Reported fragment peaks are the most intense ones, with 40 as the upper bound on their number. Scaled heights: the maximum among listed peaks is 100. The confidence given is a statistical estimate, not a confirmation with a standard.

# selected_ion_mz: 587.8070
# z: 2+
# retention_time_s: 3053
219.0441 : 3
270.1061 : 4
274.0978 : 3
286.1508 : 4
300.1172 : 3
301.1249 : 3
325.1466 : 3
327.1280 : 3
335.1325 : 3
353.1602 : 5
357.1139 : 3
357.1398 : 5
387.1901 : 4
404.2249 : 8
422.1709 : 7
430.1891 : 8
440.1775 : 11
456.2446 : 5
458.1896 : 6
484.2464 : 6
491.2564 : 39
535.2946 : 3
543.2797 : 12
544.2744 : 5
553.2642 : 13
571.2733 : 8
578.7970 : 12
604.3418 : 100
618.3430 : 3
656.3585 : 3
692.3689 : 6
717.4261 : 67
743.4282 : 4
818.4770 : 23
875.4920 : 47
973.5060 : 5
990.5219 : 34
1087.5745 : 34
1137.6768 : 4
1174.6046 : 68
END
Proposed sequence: SPDGTLLSTAGR
P(correct): 99%
PTMs: none
Precursor mass error: +0.4 ppm
Bond coverage: 8 of 11
Order not fixed by the main ion series: T9-R12
Annotation:
| m/z | ion |
|---|---|
| 270.1061 | internal PDG |
| 286.1508 | y3-NH3 |
| 300.1172 | b3 |
| 357.1398 | b4 |
| 387.1901 | internal DGTL |
| 404.2249 | y4 |
| 440.1775 | b5-H2O |
| 458.1896 | b5 |
| 491.2564 | y5 |
| 543.2797 | a6 |
| 553.2642 | b6-H2O |
| 571.2733 | b6 |
| 578.7970 | precursor-H2O++ |
| 604.3418 | y6 |
| 717.4261 | y7 |
| 818.4770 | y8 |
| 875.4920 | y9 |
| 973.5060 | y10-NH3 |
| 990.5219 | y10 |
| 1087.5745 | y11 |
| 1174.6046 | precursor |

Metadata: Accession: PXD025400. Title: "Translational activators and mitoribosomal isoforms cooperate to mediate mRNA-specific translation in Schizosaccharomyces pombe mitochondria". The sample was obtained from Schizosaccharomyces pombe 927. Sample details: material: mitochondria; extract: anti-cMyc immunoprecipitate. The sample was digested using trypsin. The measurements were made on timsTOF Pro.